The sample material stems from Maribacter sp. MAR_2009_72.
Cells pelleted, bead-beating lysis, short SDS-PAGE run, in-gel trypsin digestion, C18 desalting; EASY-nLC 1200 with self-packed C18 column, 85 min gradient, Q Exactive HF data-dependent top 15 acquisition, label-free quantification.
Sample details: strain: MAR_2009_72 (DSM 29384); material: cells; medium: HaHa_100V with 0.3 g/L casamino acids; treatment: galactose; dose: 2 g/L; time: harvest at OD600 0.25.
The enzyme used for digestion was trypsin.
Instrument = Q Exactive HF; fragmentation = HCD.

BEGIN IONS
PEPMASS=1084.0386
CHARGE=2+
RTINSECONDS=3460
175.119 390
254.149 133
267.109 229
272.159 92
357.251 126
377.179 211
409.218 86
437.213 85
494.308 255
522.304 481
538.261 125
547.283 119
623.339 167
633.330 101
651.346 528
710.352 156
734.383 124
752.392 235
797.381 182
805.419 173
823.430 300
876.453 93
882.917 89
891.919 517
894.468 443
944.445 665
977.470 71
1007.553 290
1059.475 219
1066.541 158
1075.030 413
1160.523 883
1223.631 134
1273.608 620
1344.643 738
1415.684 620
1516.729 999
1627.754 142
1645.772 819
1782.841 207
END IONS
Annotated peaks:
175.119 → y1
377.179 → y3
547.283 → y5
710.352 → y6
797.381 → y7
944.445 → y8
1059.475 → y9
1160.523 → y10
1273.608 → y11
1344.643 → y12
1415.684 → y13
1516.729 → y14
1645.772 → y15
1782.841 → y16
891.919 → y16++
272.159 → b3
522.304 → b5
651.346 → b6
752.392 → b7
823.430 → b8
894.468 → b9
1007.553 → b10
1223.631 → b12
1627.754 → y15-H2O
882.917 → y16-H2O++
254.149 → b3-H2O
633.330 → b6-H2O
734.383 → b7-H2O
805.419 → b8-H2O
876.453 → b9-H2O
494.308 → a5
1075.030 → precursor-H2O++
267.109 → HE internal
409.218 → TGLH internal
437.213 → GLHE internal
Matches:
1. LTGLHETAAITDFSYGISDR [99%]
Mods: none; Molecular formula: C95H147N25O33; Intensity explained: 95%; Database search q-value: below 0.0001; Precursor neutral mass: 2166.063 Da